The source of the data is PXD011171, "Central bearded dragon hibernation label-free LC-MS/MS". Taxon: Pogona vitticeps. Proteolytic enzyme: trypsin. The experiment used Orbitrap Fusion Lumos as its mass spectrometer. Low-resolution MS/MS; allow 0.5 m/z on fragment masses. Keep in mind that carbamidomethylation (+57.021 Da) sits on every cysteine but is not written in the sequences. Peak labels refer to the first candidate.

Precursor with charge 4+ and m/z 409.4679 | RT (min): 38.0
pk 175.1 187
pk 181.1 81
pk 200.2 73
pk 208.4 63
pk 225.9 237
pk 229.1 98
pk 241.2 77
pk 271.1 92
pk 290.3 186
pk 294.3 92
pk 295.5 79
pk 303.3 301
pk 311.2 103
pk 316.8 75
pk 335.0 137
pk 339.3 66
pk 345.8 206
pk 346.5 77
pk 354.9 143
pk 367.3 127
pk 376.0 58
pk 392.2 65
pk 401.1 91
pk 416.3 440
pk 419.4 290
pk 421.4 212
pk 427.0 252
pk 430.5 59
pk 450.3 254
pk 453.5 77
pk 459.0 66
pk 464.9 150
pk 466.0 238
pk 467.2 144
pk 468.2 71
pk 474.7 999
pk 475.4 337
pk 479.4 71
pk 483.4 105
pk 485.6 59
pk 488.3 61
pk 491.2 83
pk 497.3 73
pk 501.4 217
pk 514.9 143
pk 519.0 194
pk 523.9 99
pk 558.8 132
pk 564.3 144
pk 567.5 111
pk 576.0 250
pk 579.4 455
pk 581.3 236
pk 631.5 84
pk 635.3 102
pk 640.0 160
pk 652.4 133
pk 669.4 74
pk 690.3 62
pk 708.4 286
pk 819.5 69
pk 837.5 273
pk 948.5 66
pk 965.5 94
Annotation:
175.1 → y1 +R
303.3 → y2 +K
416.3 → y3 +I
579.4 → y4 +Y
290.3 → y4++
708.4 → y5 +E
354.9 → y5++
837.5 → y6 +E
419.4 → y6++
965.5 → y7 +Q
483.4 → y7++
519.0 → y8++ +A
576.0 → y9++ +N
640.0 → y10++ +K
690.3 → y5-H2O
819.5 → y6-H2O
948.5 → y7-NH3
339.3 → b3-H2O
581.3 → b5-H2O
652.4 → b6-H2O
Best hit: ENLKNAQEEYIKR
Reliability: 0.99
Mass error: +0.1 ppm
Intensity explained: 39%
Backbone bonds with an ion: 10 of 12
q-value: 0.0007
Taxon: Pogona vitticeps
Stretches of unproven order: E1-L3